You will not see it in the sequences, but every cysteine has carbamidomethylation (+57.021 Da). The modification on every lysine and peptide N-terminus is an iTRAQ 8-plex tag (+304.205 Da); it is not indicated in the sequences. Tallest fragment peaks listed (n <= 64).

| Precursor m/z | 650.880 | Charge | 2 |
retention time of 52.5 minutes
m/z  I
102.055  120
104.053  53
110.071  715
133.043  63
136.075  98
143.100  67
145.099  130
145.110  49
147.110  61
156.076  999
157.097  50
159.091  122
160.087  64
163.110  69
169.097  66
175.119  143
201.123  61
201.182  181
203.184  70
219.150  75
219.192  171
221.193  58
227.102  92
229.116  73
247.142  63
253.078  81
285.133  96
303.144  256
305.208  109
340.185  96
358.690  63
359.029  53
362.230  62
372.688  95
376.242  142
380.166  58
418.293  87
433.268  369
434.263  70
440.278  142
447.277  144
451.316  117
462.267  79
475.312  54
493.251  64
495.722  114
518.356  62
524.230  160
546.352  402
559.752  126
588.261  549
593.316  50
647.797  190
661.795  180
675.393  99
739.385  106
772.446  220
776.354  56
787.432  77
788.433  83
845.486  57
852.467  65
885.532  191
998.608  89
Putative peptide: QLPELLFH [0.99]
Molecular formula: C55[13C]7H97N14[15N]O15
Protein match: Membrane-associated protein Hem (C7M84_010696, A0A3R7M9U9)
Position in protein: 405-412
Termini: one end was not made by the enzyme
Residues whose order the peaks leave open: P3-E4
Peak identities: {"imm. E": 102.06, "imm. H": 110.07, "y1": 156.08, "y2-H2O": 285.13, "y2": 303.14, "intact tag": 305.21, "internal LPE": 340.19, "b1": 433.27, "a2": 518.36, "b2": 546.35, "b4": 772.45, "b5": 885.53, "b6": 998.61}

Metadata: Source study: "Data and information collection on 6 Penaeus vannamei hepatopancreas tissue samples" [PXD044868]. The sample originates from Penaeus vannamei. Experimental condition: material: hepatopancreas; treatment: white spot syndrome virus infection; time: 12 h post infection. The protease here was trypsin. For these measurements the instrument was Q Exactive HF.